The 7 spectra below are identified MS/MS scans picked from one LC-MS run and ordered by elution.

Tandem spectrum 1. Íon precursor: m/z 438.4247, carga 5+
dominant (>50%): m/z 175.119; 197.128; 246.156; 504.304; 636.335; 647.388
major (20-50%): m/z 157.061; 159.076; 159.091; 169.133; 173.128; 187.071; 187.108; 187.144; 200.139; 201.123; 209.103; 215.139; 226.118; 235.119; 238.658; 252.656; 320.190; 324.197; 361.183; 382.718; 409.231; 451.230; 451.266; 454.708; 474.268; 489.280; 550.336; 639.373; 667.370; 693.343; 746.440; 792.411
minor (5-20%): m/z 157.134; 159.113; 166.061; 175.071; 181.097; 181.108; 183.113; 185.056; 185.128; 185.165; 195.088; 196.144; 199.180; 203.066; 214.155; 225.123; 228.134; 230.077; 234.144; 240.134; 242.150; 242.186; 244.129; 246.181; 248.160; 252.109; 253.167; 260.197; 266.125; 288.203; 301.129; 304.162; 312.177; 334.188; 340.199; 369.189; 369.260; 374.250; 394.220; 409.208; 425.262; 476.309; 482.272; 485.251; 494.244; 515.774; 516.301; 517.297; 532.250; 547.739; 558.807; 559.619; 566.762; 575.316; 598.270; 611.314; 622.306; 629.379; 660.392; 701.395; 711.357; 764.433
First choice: SDNLAHASMIDKIVAHNHSK [0.90]
Peak labels:
- a2, 175.071
- b2-H2O, 185.056
- b2, 203.066
- y2, 234.144
- y4, 485.251
- y9++, 517.297
- y5, 622.306
- y6, 693.343
- y7, 792.411
Looks chimeric with: LRPHYPVLYR, 3+, precursor 438.59. Ions: y1 175.119, y3 451.266, b4 504.304, y4 550.336, y5 647.388, b5 667.370

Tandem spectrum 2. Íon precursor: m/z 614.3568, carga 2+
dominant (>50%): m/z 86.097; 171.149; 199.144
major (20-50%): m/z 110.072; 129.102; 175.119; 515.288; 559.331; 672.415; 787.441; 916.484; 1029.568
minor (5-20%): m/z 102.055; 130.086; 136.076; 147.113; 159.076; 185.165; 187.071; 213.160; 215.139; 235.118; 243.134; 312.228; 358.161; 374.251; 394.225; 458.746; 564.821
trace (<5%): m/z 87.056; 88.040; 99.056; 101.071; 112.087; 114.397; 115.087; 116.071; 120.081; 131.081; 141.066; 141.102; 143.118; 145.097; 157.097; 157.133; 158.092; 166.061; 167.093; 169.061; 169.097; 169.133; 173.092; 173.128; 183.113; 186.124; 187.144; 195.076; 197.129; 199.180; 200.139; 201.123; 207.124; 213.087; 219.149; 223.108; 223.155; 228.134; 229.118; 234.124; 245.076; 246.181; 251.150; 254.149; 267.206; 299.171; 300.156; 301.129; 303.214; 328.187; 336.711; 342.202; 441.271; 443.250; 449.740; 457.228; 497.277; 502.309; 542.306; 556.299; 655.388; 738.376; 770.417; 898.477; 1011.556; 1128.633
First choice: VVLEDLGQAKR [0.99]
Peak labels:
- L/I immonium, 86.097
- D immonium, 88.040
- Q immonium, 101.071
- E immonium, 102.055
- R-NH3 immonium, 112.087
- y1-NH3, 158.092
- a2, 171.149
- y1, 175.119
- int(VL-CO), 185.165
- b2, 199.144
- int(AK), 200.139
- int(DL-CO), 201.123
- int(VL), 213.160
- int(LE-CO), 215.139
- int(DL), 229.118
- int(LE), 243.134
- int(ED), 245.076
- int(LGQ), 299.171
- y2, 303.214
- b3, 312.228
- y6++, 336.711
- int(VLE), 342.202
- int(LED), 358.161
- y3, 374.251
- y7++, 394.225
- b4, 441.271
- y8-H2O++, 449.740
- int(VLED), 457.228
- y8++, 458.746
- y4, 502.309
- y9++, 515.288
- y5-NH3, 542.306
- b5, 556.299
- y5, 559.331
- y10++, 564.821
- y6-NH3, 655.388
- y6, 672.415
- y7-NH3, 770.417
- y7, 787.441
- y8-H2O, 898.477
- y8, 916.484
- y9-H2O, 1011.556
- y9, 1029.568
- y10, 1128.633

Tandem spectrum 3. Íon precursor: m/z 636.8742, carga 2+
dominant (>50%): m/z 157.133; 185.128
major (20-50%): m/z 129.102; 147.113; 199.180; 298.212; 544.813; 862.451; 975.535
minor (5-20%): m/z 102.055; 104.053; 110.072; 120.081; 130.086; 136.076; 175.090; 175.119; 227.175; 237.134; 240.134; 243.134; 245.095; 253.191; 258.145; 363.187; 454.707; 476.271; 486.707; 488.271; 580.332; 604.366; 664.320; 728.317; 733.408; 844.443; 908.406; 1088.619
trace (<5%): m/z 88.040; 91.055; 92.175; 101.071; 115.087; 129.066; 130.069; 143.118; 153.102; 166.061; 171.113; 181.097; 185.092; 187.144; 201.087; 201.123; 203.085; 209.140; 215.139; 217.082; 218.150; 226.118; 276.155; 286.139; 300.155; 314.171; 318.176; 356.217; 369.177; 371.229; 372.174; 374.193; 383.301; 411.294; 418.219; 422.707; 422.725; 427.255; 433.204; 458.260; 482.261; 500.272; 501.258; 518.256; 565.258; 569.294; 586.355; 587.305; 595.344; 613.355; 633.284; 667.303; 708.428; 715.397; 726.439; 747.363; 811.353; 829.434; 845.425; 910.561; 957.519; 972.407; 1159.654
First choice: LALLEEKLSEK [0.99]
Peak labels:
- E immonium, 102.055
- y1-H2O, 129.102
- y1-NH3, 130.086
- y1, 147.113
- a2, 157.133
- b2, 185.128
- int(LL-CO), 199.180
- int(LS), 201.123
- int(LE-CO), 215.139
- int(SE), 217.082
- int(LL), 227.175
- int(LE), 243.134
- y2-H2O, 258.145
- y2, 276.155
- b3, 298.212
- int(LLE), 356.217
- y3, 363.187
- int(EKL), 371.229
- int(LEE), 372.174
- a4, 383.301
- b4, 411.294
- y7-H2O++, 422.725
- int(ALLE), 427.255
- y4-H2O, 458.260
- y4, 476.271
- y8++, 488.271
- int(LEEK), 500.272
- y9++, 544.813
- y10++, 580.332
- y5-H2O, 586.355
- y5, 604.366
- y6-H2O, 715.397
- y6, 733.408
- y7-H2O, 844.443
- y7-NH3, 845.425
- y7, 862.451
- b8, 910.561
- y8-H2O, 957.519
- y8, 975.535
- y9, 1088.619
- y10, 1159.654

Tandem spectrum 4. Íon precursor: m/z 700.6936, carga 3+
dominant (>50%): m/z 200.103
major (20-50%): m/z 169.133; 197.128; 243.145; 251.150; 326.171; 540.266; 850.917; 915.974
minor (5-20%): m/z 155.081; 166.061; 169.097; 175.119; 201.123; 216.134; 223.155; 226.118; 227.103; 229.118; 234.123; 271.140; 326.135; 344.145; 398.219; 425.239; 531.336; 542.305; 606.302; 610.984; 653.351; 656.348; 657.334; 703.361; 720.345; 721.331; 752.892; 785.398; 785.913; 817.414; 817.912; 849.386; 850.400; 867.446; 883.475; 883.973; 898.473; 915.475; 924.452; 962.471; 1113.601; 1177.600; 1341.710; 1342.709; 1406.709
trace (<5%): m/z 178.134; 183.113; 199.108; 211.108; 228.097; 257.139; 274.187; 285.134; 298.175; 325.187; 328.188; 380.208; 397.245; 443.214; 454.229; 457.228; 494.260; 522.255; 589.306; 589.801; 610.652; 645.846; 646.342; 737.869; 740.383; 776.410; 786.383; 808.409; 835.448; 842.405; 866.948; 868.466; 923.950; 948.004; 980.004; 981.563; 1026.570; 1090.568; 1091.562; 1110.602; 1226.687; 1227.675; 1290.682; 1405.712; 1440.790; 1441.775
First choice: AAGAPVEVDISKLENGQM[+15.9949]VR [0.90]
Peak labels:
- y1, 175.119
- b3, 200.103
- int(GAP), 226.118
- a4, 243.145
- b4, 271.140
- y2, 274.187
- int(GAPV), 325.187
- int(EVD-H2O), 326.135
- int(PVE), 326.171
- int(VEV), 328.188
- int(EVD), 344.145
- int(PVEV), 425.239
- int(VEVD), 443.214
- int(EVDI), 457.228
- int(PVEVD), 540.266
- y5-CH4SO, 542.305
- y10++, 589.306
- y5, 606.302
- y11++, 645.846
- y11++ iso1, 646.342
- int(PVEVDI), 653.351
- y6-CH4SO, 656.348
- y12++, 703.361
- y6, 720.345
- y13++, 752.892
- b16++, 776.410
- y14-H2O++, 808.409
- y14++, 817.414
- y14++ iso1, 817.912
- y7, 849.386
- y15++, 866.948
- y15++ iso1, 867.446
- y16-CH4SO++, 883.475
- y16-CH4SO++ iso1, 883.973
- y8-CH4SO, 898.473
- y16++, 915.475
- y16++ iso1, 915.974
- y8, 962.471
- y9-CH4SO, 1026.570
- y9, 1090.568
- y9 iso1, 1091.562
- y10-CH4SO, 1113.601
- y10, 1177.600
- y11-CH4SO, 1226.687
- y11, 1290.682
- y12-CH4SO, 1341.710
- y12-CH4SO iso1, 1342.709
- y12, 1405.712
- y12 iso1, 1406.709
- y13-CH4SO, 1440.790

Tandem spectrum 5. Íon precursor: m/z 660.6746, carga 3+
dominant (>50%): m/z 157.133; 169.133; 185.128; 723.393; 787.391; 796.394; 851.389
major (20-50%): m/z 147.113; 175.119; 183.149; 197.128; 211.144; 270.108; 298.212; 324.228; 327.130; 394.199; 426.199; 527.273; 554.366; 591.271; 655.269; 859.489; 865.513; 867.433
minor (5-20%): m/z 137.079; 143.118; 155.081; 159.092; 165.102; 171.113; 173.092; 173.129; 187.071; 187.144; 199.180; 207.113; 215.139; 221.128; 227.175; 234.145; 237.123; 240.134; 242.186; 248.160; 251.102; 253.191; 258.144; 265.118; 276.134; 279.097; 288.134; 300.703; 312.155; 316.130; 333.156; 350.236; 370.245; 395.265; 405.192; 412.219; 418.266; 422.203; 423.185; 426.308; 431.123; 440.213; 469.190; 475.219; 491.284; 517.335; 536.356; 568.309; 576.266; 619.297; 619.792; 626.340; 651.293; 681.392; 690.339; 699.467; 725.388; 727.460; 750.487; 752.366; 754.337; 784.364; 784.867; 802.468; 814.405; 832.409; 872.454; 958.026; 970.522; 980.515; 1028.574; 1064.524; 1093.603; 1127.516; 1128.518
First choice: ALLKQPVDYTPVWM[+15.9949]M[+15.9949]R [0.99]
Peak labels:
- a2, 157.133
- W immonium, 159.092
- y1, 175.119
- b2, 185.128
- b3, 298.212
- int(PVD), 312.155
- int(LKQ), 370.245
- y6-CH4SO++, 394.199
- y3-CH4SO, 405.192
- y6++, 426.199
- b4, 426.308
- int(QPVD), 440.213
- y3, 469.190
- int(PVDY), 475.219
- b5-H2O, 536.356
- b5, 554.366
- int(PVDYT), 576.266
- y4-CH4SO, 591.271
- y4, 655.269
- y5-CH4SO, 690.339
- b7, 750.487
- y5, 754.337
- y6-CH4SO, 787.391
- y6, 851.389
- b8, 865.513
- b9, 1028.574

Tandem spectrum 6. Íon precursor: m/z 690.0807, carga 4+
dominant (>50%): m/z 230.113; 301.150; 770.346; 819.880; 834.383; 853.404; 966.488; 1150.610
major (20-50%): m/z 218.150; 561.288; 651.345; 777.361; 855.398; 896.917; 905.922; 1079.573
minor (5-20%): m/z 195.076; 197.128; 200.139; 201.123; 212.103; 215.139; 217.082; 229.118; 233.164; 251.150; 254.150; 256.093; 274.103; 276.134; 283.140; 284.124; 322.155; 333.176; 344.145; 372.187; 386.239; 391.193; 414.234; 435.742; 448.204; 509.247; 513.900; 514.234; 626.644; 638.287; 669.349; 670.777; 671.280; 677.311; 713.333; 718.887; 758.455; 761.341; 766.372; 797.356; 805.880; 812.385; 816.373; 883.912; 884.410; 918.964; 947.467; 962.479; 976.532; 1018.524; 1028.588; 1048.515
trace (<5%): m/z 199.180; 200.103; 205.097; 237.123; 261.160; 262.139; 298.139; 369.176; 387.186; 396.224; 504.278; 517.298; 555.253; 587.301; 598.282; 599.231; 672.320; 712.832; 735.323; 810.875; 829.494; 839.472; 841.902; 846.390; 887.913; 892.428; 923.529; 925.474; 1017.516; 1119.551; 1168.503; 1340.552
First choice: AKGDHEEADRIMADVATLGSELDDAK [0.99]
Peak labels:
- int(TL-H2O), 197.128
- b2, 200.139
- y2-NH3, 201.123
- int(TL), 215.139
- int(SE), 217.082
- y2, 218.150
- int(LD), 229.118
- int(GSE-H2O), 256.093
- int(GSE), 274.103
- int(KGD), 301.150
- y3, 333.176
- int(LDD), 344.145
- b4, 372.187
- int(DVAT), 387.186
- y4, 448.204
- b5, 509.247
- b14+++, 513.900
- b14+++ iso1, 514.234
- b10++, 555.253
- y5, 561.288
- b6, 638.287
- y6-H2O, 672.320
- b12++, 677.311
- b13++, 712.832
- b13++ iso1, 713.333
- b14-H2O++, 761.341
- b14++, 770.346
- y7, 777.361
- b15-H2O++, 810.875
- y8-H2O, 816.373
- b15++, 819.880
- y8, 834.383
- b16-H2O++, 846.390
- b16++, 855.398
- b17-H2O++, 896.917
- b17++, 905.922
- y9, 947.467
- y10, 1048.515
- y11, 1119.551

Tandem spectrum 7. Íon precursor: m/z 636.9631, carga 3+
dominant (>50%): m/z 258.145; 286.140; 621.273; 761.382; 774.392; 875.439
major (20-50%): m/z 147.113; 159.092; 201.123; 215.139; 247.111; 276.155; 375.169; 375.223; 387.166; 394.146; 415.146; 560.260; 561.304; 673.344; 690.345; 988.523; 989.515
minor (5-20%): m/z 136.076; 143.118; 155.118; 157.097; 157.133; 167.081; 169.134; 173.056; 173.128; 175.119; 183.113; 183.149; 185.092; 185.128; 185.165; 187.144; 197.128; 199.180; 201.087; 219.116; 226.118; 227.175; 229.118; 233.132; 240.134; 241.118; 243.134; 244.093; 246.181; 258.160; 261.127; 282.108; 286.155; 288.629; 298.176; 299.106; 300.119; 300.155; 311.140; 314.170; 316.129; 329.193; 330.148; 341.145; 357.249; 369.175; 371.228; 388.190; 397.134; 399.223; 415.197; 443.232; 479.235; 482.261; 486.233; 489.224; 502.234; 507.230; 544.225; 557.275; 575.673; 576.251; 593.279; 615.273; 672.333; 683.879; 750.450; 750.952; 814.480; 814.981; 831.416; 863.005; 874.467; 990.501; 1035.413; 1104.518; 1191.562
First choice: M[+15.9949]VM[+15.9949]LNPSDDIAEWVEK [0.99]
Peak labels:
- y1, 147.113
- W immonium, 159.092
- b2-CH4SO, 183.113
- a2, 219.116
- b2, 247.111
- y2-H2O, 258.145
- y2, 276.155
- int(PSD-H2O), 282.108
- int(PSD), 300.119
- int(DIA), 300.155
- int(IAE), 314.170
- b3-CH4SO, 330.148
- int(M[+15.9949]LN), 375.169
- y3, 375.223
- int(AEW), 387.166
- b3, 394.146
- int(PSDD), 415.146
- int(EWV), 415.197
- b4-CH4SO, 443.232
- a4, 479.235
- int(AEWV), 486.233
- b4-H2O, 489.224
- b4, 507.230
- b5-CH4SO, 557.275
- y4, 561.304
- a5, 593.279
- b5, 621.273
- y5-H2O, 672.333
- y5, 690.345
- y6, 761.382
- y7, 874.467
- b9, 1035.413
- y9, 1104.518
- y10, 1191.562

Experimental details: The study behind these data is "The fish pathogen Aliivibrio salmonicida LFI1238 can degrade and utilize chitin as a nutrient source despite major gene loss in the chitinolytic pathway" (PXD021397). Sample: Aliivibrio salmonicida LFI1238. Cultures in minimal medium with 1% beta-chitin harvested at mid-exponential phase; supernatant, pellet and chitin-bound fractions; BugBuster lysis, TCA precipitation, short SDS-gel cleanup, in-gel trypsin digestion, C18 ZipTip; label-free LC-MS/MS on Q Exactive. Conditions of this sample: strain: LFI1238; medium: minimal medium with 1% beta-chitin as sole carbon source; time: mid-exponential phase. For digestion, trypsin was used. The measurements used Q Exactive as the mass spectrometer and HCD for fragmentation.